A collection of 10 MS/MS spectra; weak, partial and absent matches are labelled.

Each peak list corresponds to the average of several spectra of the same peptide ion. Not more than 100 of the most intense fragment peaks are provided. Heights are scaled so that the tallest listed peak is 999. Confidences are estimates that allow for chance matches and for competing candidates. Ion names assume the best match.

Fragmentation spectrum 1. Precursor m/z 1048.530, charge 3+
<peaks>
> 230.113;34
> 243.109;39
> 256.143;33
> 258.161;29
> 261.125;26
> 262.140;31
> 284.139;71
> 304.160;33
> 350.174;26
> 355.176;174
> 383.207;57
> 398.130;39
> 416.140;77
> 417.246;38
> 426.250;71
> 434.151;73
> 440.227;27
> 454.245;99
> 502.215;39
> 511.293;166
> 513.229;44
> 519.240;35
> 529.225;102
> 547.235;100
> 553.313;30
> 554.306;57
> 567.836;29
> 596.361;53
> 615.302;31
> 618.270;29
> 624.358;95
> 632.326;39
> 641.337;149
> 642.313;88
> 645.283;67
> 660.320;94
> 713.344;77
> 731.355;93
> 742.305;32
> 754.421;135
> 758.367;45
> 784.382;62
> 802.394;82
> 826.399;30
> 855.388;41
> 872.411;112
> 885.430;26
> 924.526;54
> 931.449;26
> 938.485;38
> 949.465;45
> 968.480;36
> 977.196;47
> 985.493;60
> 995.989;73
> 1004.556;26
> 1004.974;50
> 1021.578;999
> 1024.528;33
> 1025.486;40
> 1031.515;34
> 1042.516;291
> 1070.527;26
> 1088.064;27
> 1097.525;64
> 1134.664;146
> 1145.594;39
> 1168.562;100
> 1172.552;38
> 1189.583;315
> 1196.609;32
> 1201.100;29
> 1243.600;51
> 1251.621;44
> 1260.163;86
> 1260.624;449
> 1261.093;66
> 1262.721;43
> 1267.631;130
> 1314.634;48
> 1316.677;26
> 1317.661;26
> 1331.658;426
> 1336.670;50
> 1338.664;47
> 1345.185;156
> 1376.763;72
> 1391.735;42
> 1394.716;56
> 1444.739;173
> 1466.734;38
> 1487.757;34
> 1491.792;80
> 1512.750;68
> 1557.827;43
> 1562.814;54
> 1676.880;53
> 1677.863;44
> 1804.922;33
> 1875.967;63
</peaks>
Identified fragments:
m/z 304.160: y2 +ER
m/z 417.246: y3 +I
m/z 554.306: y4 +H
m/z 641.337: y5 +S
m/z 754.421: y6 +I
m/z 924.526: y8 +GI
m/z 1021.578: y9 +P
m/z 511.293: y9++
m/z 1134.664: y10 +L
m/z 567.836: y10++
m/z 1262.721: y11 +Q
m/z 1376.763: y12 +N
m/z 1491.792: y13 +D
m/z 1562.814: y14 +A
m/z 1677.863: y15 +N[+0.9840]
m/z 1260.624: y23++
m/z 355.176: b3 +APW
m/z 454.245: b4 +V
m/z 968.480: b9
m/z 1097.525: b10 +E
m/z 1168.562: b11 +A
m/z 1267.631: b12 +V
m/z 1338.664: b13 +A
m/z 1466.734: b14 +Q
m/z 1004.556: y9-NH3
m/z 1201.100: y22-H2O++
m/z 1251.621: y23-H2O++
m/z 1336.670: y25-H2O++
m/z 426.250: a4
m/z 230.113: int. TQ
m/z 243.109: int. NQ
m/z 256.143: int. PW-CO
m/z 284.139: int. PW
m/z 383.207: int. PWV
m/z 416.140: int. N[+0.9840]ADN
m/z 440.227: int. PWVG
m/z 553.313: int. PWVGI
Rank 1: APWVGITQDEAVAQN[+0.9840]ADNQLPGIISHIER
Assignment confidence: 99%

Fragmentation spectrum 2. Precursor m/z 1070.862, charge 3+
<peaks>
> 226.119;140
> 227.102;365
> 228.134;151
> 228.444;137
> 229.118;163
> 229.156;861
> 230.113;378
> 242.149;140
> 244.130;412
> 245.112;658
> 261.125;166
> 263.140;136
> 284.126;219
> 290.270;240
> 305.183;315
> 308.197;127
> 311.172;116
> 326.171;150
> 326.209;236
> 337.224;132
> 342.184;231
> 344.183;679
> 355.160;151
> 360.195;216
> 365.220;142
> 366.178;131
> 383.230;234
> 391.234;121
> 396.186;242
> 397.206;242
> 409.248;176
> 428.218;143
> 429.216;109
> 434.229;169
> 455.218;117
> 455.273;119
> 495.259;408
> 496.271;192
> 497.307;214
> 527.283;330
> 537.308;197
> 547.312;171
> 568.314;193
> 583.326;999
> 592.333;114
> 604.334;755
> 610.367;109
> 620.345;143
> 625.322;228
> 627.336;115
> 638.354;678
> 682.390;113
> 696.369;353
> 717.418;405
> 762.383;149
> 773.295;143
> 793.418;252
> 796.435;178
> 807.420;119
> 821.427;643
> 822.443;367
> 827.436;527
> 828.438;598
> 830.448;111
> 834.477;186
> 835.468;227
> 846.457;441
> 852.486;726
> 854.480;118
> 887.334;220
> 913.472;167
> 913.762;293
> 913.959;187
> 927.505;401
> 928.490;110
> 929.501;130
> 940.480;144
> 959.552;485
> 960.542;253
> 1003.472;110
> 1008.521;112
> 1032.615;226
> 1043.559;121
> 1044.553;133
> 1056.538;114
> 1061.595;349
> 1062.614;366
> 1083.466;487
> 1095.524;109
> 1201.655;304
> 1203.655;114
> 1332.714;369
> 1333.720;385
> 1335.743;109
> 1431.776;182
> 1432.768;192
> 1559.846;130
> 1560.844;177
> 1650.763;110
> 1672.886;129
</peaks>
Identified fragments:
m/z 305.183: y3 +SAK
m/z 434.229: y4 +E
m/z 547.312: y5 +I
m/z 604.334: y6 +G
m/z 717.418: y7 +L
m/z 846.457: y8 +E
m/z 959.552: y9 +I
m/z 1201.655: y11 +EL
m/z 1332.714: y12 +M
m/z 1431.776: y13 +V
m/z 1559.846: y14 +Q
m/z 1672.886: y15 +I
m/z 773.295: b8
m/z 828.438: y8-H2O
m/z 592.333: y11-H2O++
m/z 927.505: y17-H2O++
m/z 960.542: y9 iso1
m/z 1333.720: y12 iso1
m/z 1432.768: y13 iso1
m/z 1560.844: y14 iso1
Rank 1: DALN[+0.9840]GDGEN[+0.9840]PVPASQAIQVMELIELGIESAK
Assignment confidence: 40%
Not ruled out: DALN[+0.9840]GDGENPVPASQAIQ[+0.9840]VMELIELGIESAK 25%; DALN[+0.9840]GDGENPVPASQ[+0.9840]AIQVMELIELGIESAK 25%; another sequence or form 10%
Positional isomers that this scan does not fully resolve.

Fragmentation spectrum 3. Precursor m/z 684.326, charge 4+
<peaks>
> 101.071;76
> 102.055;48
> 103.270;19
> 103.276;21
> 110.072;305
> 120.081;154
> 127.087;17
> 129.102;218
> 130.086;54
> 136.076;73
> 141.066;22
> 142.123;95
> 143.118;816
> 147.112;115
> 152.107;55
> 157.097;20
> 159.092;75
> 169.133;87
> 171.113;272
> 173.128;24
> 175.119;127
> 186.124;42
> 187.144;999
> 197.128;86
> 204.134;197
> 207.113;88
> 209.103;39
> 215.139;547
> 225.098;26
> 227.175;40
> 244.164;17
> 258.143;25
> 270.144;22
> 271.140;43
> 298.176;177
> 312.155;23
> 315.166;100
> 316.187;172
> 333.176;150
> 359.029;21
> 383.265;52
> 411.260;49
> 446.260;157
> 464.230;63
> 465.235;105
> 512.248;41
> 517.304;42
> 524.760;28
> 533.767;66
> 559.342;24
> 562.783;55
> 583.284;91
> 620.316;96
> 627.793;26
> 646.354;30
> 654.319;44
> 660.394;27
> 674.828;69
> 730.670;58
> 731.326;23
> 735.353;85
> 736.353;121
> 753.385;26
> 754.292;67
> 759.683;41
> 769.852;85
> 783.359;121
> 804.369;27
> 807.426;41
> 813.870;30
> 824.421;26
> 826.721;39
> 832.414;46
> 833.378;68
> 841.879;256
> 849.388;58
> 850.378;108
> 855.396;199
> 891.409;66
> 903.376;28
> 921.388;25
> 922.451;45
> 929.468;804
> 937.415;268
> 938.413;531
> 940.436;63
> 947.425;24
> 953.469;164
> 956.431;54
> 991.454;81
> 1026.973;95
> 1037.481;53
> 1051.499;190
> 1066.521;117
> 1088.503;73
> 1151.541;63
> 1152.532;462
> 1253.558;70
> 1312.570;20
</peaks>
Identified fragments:
m/z 175.119: y1 +R
m/z 517.304: y4 +LTQ
m/z 646.354: y5 +E
m/z 832.414: y7 +GE
m/z 929.468: y8 +P
m/z 465.235: y8++
m/z 1066.521: y9 +H
m/z 533.767: y9++
m/z 769.852: y13++
m/z 841.879: y15++ +GS
m/z 891.409: y16++ +V
m/z 991.454: y18++ +AE
m/z 1026.973: y19++ +A
m/z 730.670: y20+++ +H
m/z 759.683: y21+++ +S
m/z 855.396: y24+++ +SSL
m/z 171.113: b2 +AV
m/z 258.143: b3 +S
m/z 753.385: b8
m/z 824.421: b9 +A
m/z 953.469: b10 +E
m/z 315.166: y5-NH3++
m/z 524.760: y9-H2O++
m/z 674.828: y11-H2O++
m/z 804.369: y14-H2O++
m/z 947.425: y17-NH3++
m/z 143.118: a2
m/z 101.071: Imm-Q
m/z 102.055: Imm-E
m/z 110.072: Imm-H
m/z 159.092: Imm-W
Rank 1: AVSSLSHAAEVGSGDNWHPGEELTQR
Assignment confidence: 99%

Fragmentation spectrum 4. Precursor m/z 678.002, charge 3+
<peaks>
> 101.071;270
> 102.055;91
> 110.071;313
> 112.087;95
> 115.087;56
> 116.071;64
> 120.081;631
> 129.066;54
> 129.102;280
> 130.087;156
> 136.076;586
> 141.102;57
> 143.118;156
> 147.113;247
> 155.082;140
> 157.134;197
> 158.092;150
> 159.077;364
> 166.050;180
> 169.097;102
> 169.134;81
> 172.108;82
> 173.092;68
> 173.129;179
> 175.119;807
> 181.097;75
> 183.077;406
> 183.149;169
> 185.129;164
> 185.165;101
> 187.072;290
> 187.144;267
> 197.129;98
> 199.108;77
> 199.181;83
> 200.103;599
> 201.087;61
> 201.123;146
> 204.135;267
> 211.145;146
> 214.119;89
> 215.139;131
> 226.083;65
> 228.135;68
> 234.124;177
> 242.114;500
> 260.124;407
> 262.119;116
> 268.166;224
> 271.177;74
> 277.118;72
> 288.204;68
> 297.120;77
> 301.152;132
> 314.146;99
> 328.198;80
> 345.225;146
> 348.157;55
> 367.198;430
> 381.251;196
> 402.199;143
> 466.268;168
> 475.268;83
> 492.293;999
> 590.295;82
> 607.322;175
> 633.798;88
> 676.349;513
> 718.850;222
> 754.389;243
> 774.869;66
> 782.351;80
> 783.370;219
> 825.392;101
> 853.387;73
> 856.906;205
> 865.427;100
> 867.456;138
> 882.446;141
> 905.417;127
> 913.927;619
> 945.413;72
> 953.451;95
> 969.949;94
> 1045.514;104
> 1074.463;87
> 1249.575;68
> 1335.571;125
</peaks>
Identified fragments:
m/z 175.119: y1 +R
m/z 288.204: y2 +L
m/z 345.225: y3 +G
m/z 492.293: y4 +F
m/z 607.322: y5 +D
m/z 754.389: y6 +F
m/z 882.446: y7 +Q
m/z 1045.514: y8 +Y
m/z 200.103: b2 +AQ
m/z 314.146: b3 +N
m/z 158.092: y1-NH3
m/z 271.177: y2-NH3
m/z 328.198: y3-NH3
m/z 475.268: y4-NH3
m/z 590.295: y5-NH3
m/z 865.427: y7-NH3
m/z 183.077: b2-NH3
m/z 297.120: b3-NH3
m/z 172.108: a2
m/z 101.071: Imm-Q
m/z 102.055: Imm-E
m/z 112.087: Imm-R-NH3
m/z 120.081: Imm-F
m/z 136.076: Imm-Y
Rank 1: AQNFEVVAQYQFDFGLR
Assignment confidence: 99%

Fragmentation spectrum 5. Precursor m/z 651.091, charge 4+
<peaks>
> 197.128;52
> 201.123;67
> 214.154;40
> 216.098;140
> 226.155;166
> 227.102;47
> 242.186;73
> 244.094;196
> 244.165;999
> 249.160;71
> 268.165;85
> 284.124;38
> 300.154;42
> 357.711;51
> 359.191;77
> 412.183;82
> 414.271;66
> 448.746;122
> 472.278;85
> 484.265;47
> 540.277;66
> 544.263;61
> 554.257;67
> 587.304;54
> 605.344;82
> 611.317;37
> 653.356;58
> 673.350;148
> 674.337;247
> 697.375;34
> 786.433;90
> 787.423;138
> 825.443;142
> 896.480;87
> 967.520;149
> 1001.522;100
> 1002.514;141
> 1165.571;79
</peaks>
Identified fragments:
m/z 244.165: y2 +PK
m/z 359.191: y3 +D
m/z 472.278: y4 +L
m/z 587.304: y5 +N[+0.9840]
m/z 674.337: y6 +S
m/z 787.423: y7 +L
m/z 1002.514: y9 +SQ
m/z 1165.571: y10 +Y
m/z 414.271: b4
m/z 825.443: b8
m/z 896.480: b9 +A
m/z 448.746: b9++
m/z 967.520: b10 +A
m/z 484.265: b10++
m/z 226.155: y2-H2O
m/z 268.165: b3-H2O
m/z 201.123: int. LS
m/z 216.098: int. SQ
m/z 227.102: int. PE
m/z 242.186: int. LK
m/z 244.094: int. DQ
m/z 284.124: int. PEG
m/z 300.154: int. ALD
m/z 412.183: int. PEGQ
m/z 554.257: int. PEGQAA
Rank 1: ATLKPEGQAALDQLYSQLSN[+0.9840]LDPK
Assignment confidence: 99%

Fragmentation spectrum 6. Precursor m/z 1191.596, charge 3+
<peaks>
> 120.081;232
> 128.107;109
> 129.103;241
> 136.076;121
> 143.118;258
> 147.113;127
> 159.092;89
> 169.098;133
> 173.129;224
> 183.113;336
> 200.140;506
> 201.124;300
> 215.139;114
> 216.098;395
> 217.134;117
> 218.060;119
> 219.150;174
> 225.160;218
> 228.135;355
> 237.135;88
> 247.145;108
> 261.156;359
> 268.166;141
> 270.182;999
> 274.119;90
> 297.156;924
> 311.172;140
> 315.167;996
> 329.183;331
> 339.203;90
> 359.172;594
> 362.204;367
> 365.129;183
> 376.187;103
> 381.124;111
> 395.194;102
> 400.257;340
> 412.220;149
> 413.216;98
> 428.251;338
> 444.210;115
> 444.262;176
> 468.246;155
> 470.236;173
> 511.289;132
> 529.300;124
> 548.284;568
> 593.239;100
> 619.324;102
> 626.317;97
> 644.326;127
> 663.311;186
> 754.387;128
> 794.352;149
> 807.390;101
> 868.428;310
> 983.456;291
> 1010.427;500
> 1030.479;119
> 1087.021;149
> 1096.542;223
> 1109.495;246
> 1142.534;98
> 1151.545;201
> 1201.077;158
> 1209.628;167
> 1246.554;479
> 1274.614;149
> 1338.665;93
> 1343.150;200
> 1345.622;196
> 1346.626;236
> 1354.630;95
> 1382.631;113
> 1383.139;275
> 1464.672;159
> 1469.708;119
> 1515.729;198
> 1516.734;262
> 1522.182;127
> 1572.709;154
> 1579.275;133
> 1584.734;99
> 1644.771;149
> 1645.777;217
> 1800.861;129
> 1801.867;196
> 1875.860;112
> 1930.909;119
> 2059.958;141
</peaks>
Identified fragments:
m/z 147.113: y1 +K
m/z 413.216: y3 +HE
m/z 470.236: y4 +G
m/z 754.387: y7 +GNL
m/z 868.428: y8 +N
m/z 983.456: y9 +D
m/z 1096.542: y10 +L
m/z 1209.628: y11 +L
m/z 1338.665: y12 +E
m/z 1469.708: y13 +M
m/z 1584.734: y14 +D
m/z 1875.860: y17 +SGF
m/z 1343.150: y26++
m/z 270.182: b3 +AVV
m/z 129.103: y1-H2O
m/z 143.118: a2
m/z 216.098: int. ASG
m/z 268.166: int. PAV
m/z 339.203: int. PAVA
m/z 359.172: int. PFN
m/z 468.246: int. PAVAE
m/z 120.081: Imm-F
Rank 1: AVVFPFNLPAVAELGTASGFDMELLDNGNLGHEK
Assignment confidence: 90%

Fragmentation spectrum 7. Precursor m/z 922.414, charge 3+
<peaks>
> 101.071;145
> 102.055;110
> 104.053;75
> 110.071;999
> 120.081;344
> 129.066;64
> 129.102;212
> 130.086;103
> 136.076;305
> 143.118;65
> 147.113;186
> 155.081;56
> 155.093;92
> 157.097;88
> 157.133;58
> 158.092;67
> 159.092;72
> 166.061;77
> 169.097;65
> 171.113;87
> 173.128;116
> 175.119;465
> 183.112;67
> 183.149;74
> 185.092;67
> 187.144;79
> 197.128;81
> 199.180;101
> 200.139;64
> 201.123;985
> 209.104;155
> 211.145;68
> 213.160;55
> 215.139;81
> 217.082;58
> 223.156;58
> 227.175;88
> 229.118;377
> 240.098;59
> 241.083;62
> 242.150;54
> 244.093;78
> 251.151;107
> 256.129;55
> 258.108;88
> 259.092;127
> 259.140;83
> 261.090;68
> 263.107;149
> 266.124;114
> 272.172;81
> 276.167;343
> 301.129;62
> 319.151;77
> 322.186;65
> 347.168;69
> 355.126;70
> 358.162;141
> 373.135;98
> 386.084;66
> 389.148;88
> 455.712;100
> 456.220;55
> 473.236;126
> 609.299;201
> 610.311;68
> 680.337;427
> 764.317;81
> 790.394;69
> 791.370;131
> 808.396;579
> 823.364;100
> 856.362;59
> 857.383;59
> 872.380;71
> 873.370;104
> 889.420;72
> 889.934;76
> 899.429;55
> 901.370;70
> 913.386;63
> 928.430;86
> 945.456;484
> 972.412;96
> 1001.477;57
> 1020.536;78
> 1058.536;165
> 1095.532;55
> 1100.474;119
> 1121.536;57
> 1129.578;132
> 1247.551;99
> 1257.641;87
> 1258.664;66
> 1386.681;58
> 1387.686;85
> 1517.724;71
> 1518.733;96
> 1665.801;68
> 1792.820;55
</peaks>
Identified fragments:
m/z 175.119: y1 +R
m/z 276.167: y2 +T
m/z 609.299: y5 +GFE
m/z 680.337: y6 +A
m/z 808.396: y7 +Q
m/z 945.456: y8 +H
m/z 473.236: y8++
m/z 1058.536: y9 +L
m/z 1129.578: y10 +A
m/z 1387.686: y12 +EQ[+0.9840]
m/z 1518.733: y13 +M
m/z 1665.801: y14 +F
m/z 1001.477: y17++ +HAQ
m/z 229.118: b2 +DI
m/z 358.162: b3 +E
m/z 764.317: b6 +ENY
m/z 901.370: b7 +H
m/z 972.412: b8 +A
m/z 1100.474: b9 +Q
m/z 1247.551: b10 +F
m/z 158.092: y1-NH3
m/z 259.140: y2-NH3
m/z 790.394: y7-H2O
m/z 791.370: y7-NH3
m/z 928.430: y8-NH3
m/z 201.123: a2
m/z 873.370: a7
m/z 129.066: int. AG
m/z 209.104: int. HA
m/z 223.156: int. LH-CO
m/z 241.083: int. EE-H2O
m/z 244.093: int. EN
m/z 251.151: int. LH
m/z 259.092: int. EE
m/z 261.090: int. ME
m/z 266.124: int. HQ
m/z 301.129: int. YH
m/z 322.186: int. ALH
m/z 347.168: int. AQF
m/z 355.126: int. EEN-H2O
m/z 373.135: int. EEN
m/z 101.071: Imm-Q
m/z 102.055: Imm-E
m/z 104.053: Imm-M
m/z 110.071: Imm-H
m/z 120.081: Imm-F
m/z 136.076: Imm-Y
m/z 610.311: y5 iso1
Rank 1: DIEENYHAQFMEQ[+0.9840]ALHQAGFETR
Assignment confidence: 60%
Not ruled out: DIEEN[+0.9840]YHAQFMEQALHQAGFETR 20%; DIEENYHAQ[+0.9840]FMEQALHQAGFETR 20%
Positional isomers that this scan does not fully resolve.

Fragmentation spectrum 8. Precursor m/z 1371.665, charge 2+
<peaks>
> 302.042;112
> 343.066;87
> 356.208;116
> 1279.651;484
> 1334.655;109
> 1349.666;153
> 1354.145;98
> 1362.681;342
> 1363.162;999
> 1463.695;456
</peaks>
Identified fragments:
m/z 1334.655: y12
m/z 1463.695: y13 +E
m/z 356.208: b3 +AQR
m/z 1279.651: b11
m/z 1362.681: parent-H2O++
m/z 1363.162: parent-NH3++
Rank 1: AQRPAKYSYVDENGETKTWTGQGR
Assignment confidence: 60%
Not ruled out: another sequence or form 40%

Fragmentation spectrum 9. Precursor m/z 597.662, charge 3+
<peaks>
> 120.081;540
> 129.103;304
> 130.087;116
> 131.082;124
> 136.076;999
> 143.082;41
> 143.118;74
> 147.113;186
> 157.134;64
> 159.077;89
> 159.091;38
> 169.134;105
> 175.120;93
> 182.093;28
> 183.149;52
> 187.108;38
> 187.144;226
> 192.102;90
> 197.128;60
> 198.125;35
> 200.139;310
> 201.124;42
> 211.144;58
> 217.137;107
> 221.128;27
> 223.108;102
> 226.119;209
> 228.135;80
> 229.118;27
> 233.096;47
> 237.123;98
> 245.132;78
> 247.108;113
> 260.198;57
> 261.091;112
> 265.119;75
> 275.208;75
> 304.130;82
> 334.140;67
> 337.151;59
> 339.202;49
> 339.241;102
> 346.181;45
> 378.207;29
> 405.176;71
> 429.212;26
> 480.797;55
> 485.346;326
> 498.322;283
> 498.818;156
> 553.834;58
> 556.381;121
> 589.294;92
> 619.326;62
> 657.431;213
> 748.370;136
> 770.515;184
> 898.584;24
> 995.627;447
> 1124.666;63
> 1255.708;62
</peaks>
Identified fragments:
m/z 147.113: y1 +K
m/z 275.208: y2 +K
m/z 485.346: y4 +PL
m/z 556.381: y5 +A
m/z 657.431: y6 +T
m/z 770.515: y7 +L
m/z 995.627: y9 +PQ
m/z 498.322: y9++
m/z 1124.666: y10 +E
m/z 1255.708: y11 +M
m/z 159.077: b2 +AS
m/z 129.103: y1-H2O
m/z 130.087: y1-NH3
m/z 553.834: y10-H2O++
m/z 304.130: b3-H2O
m/z 405.176: b4-H2O
m/z 131.082: a2
m/z 183.149: int. PL-CO
m/z 198.125: int. PQ-CO
m/z 211.144: int. PL
m/z 217.137: int. LM-CO
m/z 226.119: int. PQ
m/z 233.096: int. ME-CO
m/z 237.123: int. YT-CO
m/z 245.132: int. LM
m/z 247.108: int. YT-H2O
m/z 261.091: int. ME
m/z 265.119: int. YT
m/z 339.202: int. PQL
m/z 339.241: int. PLK
m/z 346.181: int. TLM
m/z 378.207: int. YTL
m/z 136.076: Imm-Y
m/z 498.818: y9++ iso1
Rank 1: ASYTLMEPQLTAPLKK
Assignment confidence: 99%

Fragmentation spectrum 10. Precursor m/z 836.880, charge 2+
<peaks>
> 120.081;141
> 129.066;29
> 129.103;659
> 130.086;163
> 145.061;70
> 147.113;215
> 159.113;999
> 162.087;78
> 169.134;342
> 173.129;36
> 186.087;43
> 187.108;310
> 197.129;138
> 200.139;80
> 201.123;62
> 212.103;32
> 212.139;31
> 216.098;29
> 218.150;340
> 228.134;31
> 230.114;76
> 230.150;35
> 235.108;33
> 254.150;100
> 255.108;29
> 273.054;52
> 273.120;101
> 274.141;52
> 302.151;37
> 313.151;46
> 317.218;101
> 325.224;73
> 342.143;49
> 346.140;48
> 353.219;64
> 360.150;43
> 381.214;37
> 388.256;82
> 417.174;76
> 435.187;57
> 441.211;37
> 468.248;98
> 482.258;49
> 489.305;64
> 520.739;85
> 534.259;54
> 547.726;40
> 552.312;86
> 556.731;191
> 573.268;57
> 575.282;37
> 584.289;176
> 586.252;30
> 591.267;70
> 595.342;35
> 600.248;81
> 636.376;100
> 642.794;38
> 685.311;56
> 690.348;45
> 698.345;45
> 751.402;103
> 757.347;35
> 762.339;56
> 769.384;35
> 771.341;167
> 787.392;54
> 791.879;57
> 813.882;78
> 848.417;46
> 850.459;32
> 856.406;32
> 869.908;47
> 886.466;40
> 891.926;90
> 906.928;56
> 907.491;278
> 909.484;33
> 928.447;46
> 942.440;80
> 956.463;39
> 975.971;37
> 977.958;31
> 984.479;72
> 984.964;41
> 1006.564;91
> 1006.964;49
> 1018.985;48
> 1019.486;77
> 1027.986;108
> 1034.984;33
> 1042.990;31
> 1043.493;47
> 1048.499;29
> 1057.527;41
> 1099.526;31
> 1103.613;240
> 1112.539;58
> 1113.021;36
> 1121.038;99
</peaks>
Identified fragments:
m/z 147.113: y1 +K
m/z 218.150: y2 +A
m/z 381.214: y3 +Y
m/z 482.258: y4 +T
m/z 595.342: y5 +L
m/z 273.054: b2 +C[+39.9949]E
m/z 129.103: y1-H2O
m/z 130.086: y1-NH3
m/z 200.139: y2-H2O
m/z 201.123: y2-NH3
m/z 120.081: Imm-F
Rank 1: C[+39.9949]EQTNFDTVLTYAK
Assignment confidence: 90%

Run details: The material is from Escherichia coli. Fragmentation = HCD.